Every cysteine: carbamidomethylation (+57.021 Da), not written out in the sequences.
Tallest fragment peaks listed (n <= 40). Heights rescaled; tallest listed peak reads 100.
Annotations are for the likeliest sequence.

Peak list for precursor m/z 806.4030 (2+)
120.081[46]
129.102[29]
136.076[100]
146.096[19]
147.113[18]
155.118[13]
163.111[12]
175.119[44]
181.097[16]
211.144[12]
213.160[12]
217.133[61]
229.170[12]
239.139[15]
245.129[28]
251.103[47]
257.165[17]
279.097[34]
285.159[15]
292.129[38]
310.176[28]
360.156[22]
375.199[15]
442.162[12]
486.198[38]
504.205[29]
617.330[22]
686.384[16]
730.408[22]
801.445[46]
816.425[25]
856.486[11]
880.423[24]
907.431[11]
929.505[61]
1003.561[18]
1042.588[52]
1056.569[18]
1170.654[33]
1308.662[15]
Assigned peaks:
- 175.12: y1 +R
- 375.20: y3 +AE
- 617.33: y5 +LE
- 730.41: y6 +I
- 801.45: y7 +A
- 929.51: y8 +Q
- 1042.59: y9 +L
- 1170.65: y10 +Q
- 279.10: b2 +DY
- 442.16: b3 +Y
- 251.10: a2
- 292.13: internal YQ
- 136.08: immonium Y
Top candidate: DYYQLQAILEAER
Estimated confidence: very strong
Error: -1.6 ppm
Share of listed intensity explained: 48%
Bond coverage: 9 of 12
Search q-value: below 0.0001
From protein: Rho-associated protein kinase 1 (ROCK1, Q13464)
Precursor neutral mass: 1610.791 Da
Residues the ladder does not order: D1-Y2, L9-E10, A11-E12

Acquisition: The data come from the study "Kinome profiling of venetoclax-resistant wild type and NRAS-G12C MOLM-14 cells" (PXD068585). This sample is of Homo sapiens origin. The study asks how acute myeloid leukemia cells become resistant to venetoclax and gilteritinib, with RAS pathway stimulation as the suspected cause. Kinome profiling by multiplexed kinase inhibitor bead enrichment compared MOLM-14 cells with wild type or G12C-mutant NRAS, either treatment-naive or venetoclax resistant. Recorded for this sample: strain: MOLM-14; material: cells; genotype: NRAS G12C; extract: multiplexed kinase inhibitor bead enrichment. Cleavage enzyme: trypsin. Acquisition details: instrument Q Exactive HF, fragmentation HCD.